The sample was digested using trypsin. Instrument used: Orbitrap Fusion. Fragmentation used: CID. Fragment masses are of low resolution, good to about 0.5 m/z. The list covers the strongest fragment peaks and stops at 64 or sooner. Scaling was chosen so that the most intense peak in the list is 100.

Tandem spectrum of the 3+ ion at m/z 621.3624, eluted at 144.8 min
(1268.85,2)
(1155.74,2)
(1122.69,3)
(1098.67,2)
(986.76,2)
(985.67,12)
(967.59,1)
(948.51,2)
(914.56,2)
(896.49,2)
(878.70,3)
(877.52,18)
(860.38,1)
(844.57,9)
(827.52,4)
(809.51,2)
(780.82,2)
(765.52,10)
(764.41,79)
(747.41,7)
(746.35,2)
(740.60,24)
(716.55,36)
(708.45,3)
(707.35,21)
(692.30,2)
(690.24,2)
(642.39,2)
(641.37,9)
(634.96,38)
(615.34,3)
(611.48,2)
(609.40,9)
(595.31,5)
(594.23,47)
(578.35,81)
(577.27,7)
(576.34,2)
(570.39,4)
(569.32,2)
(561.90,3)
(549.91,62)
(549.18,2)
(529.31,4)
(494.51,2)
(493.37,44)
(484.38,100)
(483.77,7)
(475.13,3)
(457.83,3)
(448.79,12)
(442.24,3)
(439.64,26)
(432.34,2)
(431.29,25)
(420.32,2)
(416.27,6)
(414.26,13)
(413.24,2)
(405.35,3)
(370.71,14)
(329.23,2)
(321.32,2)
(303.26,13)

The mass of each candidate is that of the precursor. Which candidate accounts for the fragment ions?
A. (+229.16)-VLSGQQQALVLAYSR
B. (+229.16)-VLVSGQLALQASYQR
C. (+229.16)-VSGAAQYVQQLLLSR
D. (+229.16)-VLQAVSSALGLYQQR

D
Number of matched b and y ions: 5 for A, 3 for B, 3 for C and 23 for D.

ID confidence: 99%
Annotated peaks: 303.26 (y2); 431.29 (y3); 594.23 (y4); 707.35 (y5); 764.41 (y6); 877.52 (y7); 439.64 (y7 2+); 948.51 (y8); 1122.69 (y10); 561.90 (y10 2+); 329.23 (b1); 442.24 (b2); 570.39 (b3); 641.37 (b4); 740.60 (b5); 370.71 (b5 2+); 827.52 (b6); 914.56 (b7); 457.83 (b7 2+); 985.67 (b8); 493.37 (b8 2+); 1098.67 (b9); 549.91 (b9 2+); 1155.74 (b10); 578.35 (b10 2+); 1268.85 (b11); 634.96 (b11 2+); 716.55 (b12 2+); 844.57 (b14 2+); 413.24 (y3-H2O); 577.27 (y4-NH3); 747.41 (y6-NH3); 448.79 (b7-H2O 2+); 484.38 (b8-H2O 2+); 432.34 (y3 M+1); 595.31 (y4 M+1); 642.39 (b4 M+1); 708.45 (y5 M+1); 765.52 (y6 M+1); 878.70 (y7 M+1); 986.76 (b8 M+1)